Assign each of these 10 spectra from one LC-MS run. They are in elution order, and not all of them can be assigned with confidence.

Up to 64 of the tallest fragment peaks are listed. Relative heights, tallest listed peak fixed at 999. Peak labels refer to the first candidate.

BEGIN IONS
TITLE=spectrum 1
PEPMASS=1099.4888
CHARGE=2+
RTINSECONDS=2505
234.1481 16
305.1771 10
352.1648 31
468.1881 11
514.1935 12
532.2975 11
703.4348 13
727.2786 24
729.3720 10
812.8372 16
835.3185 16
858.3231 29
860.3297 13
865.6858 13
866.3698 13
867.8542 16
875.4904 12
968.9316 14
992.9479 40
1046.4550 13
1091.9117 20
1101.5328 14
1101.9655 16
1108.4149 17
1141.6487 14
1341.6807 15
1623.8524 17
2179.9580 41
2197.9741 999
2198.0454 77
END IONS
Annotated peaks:
234.1481  y2
305.1771  y3
703.4348  y7
875.4904  y9
352.1648  b3
727.2786  b6
858.3231  b7
1108.4149  b9
2197.9741  prec
Best match: VDHC(+57.02)NTMSYQSGDATILASK
Confidence: 90%
Source protein: Retinoic acid receptor responder protein 2 (A0A674B4N8)

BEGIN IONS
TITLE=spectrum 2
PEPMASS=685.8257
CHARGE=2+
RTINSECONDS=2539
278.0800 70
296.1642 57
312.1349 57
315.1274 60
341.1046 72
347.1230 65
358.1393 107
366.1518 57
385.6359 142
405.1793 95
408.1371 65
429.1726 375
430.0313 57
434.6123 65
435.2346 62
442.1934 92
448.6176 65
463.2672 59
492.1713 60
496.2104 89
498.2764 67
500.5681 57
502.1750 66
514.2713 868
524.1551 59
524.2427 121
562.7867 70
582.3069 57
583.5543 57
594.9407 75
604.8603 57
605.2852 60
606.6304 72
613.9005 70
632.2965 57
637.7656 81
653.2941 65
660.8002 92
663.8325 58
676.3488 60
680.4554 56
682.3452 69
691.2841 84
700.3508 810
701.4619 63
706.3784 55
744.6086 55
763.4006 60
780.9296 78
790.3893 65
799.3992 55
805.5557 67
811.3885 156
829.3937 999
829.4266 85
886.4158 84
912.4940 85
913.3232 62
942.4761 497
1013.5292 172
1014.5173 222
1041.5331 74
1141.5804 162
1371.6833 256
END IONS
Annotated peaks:
514.2713  y5
700.3508  y6
829.3937  y7
942.4761  y8
1013.5292  y9
1141.5804  y10
358.1393  b3
429.1726  b4
811.3885  y7-18
562.7867  y10-17^2+
341.1046  b3-17
524.2427  b5-18
653.2941  b6-18
315.1274  int DQA
Best match: NDQALEWPAGNR
Confidence: 99%

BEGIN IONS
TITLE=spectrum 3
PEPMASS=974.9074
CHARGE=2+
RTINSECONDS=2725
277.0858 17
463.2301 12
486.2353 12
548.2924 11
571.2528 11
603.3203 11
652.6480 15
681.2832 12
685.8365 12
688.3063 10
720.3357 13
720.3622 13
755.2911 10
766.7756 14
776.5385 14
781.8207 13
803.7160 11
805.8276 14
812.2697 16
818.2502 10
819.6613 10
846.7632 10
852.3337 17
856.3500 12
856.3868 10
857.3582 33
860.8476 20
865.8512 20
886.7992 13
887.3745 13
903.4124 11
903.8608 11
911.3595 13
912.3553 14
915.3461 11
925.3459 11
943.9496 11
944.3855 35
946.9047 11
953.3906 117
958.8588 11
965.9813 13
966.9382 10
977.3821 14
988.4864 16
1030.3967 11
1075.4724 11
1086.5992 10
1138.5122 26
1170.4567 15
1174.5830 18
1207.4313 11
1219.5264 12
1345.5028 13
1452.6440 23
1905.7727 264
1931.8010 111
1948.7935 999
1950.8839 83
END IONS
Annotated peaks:
1452.6440  y13
812.2697  b7
1170.4567  b11
856.3500  y15-17^2+
1948.7935  prec
Best match: GYEM(+15.99)EGESGLTC(+57.02)EIDSR
Confidence: 60%

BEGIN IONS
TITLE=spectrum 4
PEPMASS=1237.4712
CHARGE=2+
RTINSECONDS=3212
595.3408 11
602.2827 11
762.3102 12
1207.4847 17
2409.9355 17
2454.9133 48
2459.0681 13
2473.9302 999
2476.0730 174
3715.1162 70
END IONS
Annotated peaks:
602.2827  y5
762.3102  y6
2473.9302  prec
Best match: WGM(+15.99)GIC(+57.02)AELC(+57.02)SNDSDC(+57.02)PNDEK
Confidence: 60%

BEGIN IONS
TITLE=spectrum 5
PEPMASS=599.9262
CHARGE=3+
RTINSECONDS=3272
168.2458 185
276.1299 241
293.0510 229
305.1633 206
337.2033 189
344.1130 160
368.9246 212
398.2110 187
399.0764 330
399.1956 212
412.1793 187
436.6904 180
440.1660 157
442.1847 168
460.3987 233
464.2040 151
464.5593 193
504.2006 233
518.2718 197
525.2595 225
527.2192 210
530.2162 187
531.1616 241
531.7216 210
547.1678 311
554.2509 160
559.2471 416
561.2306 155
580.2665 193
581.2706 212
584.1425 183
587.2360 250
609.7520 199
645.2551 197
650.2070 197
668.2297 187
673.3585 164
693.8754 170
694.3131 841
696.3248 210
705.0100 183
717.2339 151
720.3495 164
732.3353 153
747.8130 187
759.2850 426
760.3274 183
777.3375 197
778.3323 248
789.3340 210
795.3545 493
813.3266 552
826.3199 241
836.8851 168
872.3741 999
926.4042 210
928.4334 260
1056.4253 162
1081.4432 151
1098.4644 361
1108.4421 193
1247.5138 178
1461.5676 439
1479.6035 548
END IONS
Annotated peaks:
580.2665  y4
694.3131  y5
795.3545  y6
926.4042  y7
1098.4644  y9
872.3741  b8
436.6904  b8^2+
609.7520  b11^2+
305.1633  y2-17
777.3375  y6-18
778.3323  y6-17
1081.4432  y9-17
1479.6035  y12-17
530.2162  int MNHF
Best match: LGMNHFGDMTNEEFR
Confidence: 90%

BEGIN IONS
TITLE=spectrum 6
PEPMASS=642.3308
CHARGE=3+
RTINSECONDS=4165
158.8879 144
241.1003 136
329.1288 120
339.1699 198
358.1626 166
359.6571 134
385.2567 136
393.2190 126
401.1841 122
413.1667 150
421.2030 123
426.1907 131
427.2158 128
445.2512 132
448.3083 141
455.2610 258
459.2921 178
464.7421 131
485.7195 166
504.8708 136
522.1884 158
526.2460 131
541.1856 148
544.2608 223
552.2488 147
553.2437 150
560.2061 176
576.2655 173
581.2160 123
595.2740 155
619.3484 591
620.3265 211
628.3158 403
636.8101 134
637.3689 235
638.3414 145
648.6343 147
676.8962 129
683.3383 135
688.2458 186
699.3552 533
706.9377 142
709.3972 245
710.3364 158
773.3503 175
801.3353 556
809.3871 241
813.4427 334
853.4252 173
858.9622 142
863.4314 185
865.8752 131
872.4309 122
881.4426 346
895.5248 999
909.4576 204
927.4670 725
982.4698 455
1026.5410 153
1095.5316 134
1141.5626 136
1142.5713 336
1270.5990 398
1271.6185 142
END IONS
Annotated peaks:
628.3158  y5
699.3552  y6
927.4670  y8
1026.5410  y9
1141.5626  y10
1270.5990  y11
455.2610  b4
909.4576  y8-18
683.3383  y12-18^2+
339.1699  b3-17
637.3689  b6-18
881.4426  b8-18
1095.5316  b10-18
358.1626  int IED
Best match: QQVVSIEDVDLATGHWK
Confidence: 90%

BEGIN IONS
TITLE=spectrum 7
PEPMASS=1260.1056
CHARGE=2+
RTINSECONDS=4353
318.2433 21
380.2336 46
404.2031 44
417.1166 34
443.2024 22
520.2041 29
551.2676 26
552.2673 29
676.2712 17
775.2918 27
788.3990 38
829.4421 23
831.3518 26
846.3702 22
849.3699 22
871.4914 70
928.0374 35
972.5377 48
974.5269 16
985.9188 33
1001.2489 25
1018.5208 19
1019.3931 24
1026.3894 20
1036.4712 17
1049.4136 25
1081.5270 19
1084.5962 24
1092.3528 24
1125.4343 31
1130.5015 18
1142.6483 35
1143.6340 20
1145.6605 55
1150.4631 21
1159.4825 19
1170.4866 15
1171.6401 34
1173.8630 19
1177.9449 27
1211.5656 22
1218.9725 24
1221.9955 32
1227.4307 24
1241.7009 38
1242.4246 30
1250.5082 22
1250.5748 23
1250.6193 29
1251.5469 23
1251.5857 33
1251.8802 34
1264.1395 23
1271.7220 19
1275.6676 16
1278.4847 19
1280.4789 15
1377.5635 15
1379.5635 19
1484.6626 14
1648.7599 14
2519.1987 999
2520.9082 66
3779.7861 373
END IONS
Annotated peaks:
871.4914  y9
972.5377  y10
1142.6483  y12
1241.7009  y13
1019.3931  b8
1278.4847  b10
1377.5635  b11
1250.5082  a10
1251.5857  prec-17^2+
2519.1987  prec
Best match: M(+15.99)IQEQEDEC(+57.02)VVGITPSADAIIGK
Confidence: 60%

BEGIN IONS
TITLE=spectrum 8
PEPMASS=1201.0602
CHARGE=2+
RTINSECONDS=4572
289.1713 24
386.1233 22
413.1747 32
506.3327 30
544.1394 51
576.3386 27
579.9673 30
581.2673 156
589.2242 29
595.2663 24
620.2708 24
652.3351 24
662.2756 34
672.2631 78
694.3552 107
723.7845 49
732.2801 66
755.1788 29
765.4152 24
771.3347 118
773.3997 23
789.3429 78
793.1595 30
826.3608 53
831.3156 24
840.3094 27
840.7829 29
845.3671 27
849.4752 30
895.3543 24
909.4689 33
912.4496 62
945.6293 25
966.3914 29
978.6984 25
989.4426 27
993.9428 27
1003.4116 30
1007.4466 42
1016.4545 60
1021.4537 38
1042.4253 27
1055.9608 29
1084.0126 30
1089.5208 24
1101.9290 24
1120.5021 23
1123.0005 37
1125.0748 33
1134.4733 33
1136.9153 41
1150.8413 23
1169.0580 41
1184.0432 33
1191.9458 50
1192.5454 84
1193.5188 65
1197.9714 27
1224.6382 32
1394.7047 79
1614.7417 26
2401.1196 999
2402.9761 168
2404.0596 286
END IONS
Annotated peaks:
652.3351  y5
765.4152  y6
912.4496  y7
1394.7047  y12
1007.4466  b9
826.3608  b8-18
1192.5454  prec-17^2+
2401.1196  prec
Best match: EVDTGNDIYGNPITM(+15.99)IQYDVK
Confidence: 60%

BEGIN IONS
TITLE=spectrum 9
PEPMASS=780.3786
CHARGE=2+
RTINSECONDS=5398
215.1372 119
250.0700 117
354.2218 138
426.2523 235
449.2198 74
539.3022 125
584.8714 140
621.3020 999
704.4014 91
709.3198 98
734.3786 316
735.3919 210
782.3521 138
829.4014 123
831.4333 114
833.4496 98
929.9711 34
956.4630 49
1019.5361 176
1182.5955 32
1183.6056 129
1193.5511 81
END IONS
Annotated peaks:
621.3020  y5
734.3786  y6
833.4496  y7
1019.5361  y8
1182.5955  y9
449.2198  int YWV
Best match: DVYYWVLPDSFR
Confidence: 90%

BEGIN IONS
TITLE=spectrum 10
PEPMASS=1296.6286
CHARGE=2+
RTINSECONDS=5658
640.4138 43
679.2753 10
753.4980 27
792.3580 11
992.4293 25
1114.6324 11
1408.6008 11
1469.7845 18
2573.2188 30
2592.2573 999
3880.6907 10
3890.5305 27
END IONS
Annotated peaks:
640.4138  y6
753.4980  y7
1469.7845  y15
679.2753  b6
792.3580  b7
992.4293  b9
1408.6008  b13
2592.2573  prec
Best match: NSFSQDIAEMGLDASSGELPVVGIR
Confidence: 90%

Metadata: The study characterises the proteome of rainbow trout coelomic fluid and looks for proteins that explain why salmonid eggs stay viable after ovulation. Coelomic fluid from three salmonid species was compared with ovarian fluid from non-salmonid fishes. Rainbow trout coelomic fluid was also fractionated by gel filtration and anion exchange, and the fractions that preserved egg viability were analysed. Peptides were produced with trypsin as the protease. The instrument used was timsTOF Pro.